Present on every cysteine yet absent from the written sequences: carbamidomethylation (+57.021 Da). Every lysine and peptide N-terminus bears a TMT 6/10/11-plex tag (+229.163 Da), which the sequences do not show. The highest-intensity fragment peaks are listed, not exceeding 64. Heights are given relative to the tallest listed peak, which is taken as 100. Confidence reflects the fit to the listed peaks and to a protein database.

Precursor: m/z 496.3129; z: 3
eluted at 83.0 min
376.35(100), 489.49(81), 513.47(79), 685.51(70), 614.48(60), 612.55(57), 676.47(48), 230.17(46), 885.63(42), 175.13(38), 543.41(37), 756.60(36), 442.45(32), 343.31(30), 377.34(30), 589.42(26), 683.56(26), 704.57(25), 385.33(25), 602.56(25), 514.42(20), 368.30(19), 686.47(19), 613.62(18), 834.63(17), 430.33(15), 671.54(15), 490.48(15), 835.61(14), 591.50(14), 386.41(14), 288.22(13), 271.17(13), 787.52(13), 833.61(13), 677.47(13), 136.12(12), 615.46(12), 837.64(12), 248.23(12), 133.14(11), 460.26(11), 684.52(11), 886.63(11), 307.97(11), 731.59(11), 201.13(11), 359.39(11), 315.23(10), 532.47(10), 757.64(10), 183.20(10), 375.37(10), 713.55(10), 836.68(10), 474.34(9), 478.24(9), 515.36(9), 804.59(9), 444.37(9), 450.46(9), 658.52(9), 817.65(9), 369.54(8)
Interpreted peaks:
343.31: b5++
359.39: b1 or y1-NH3
376.35: y1
377.34: y1 M+1
430.33: b2
489.49: y2
490.48: y2 M+1
543.41: b3
602.56: y3
614.48: b4
615.46: b4 M+1
685.51: b5
686.47: b5 M+1
713.55: y4-H2O
731.59: y4
756.60: b6
757.64: b6 M+1
885.63: b7
886.63: b7 M+1
Top candidate: EALAAAELLK
Reliability: 99%
Runners-up: none found
Modified residues: only the fixed ones
Precursor error: -0.2 ppm
Explained intensity: 43%
Bond coverage: 8 of 9
Precursor neutral mass: 1485.917 Da
Termini: one end was not made by the enzyme
Order taken from the database: E1-A2

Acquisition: Sample organism: Homo sapiens. The protein sample was treated with trypsin for digestion. Spectra were recorded on Orbitrap Fusion using HCD fragmentation. MS2 resolution: low (0.5 m/z tolerance).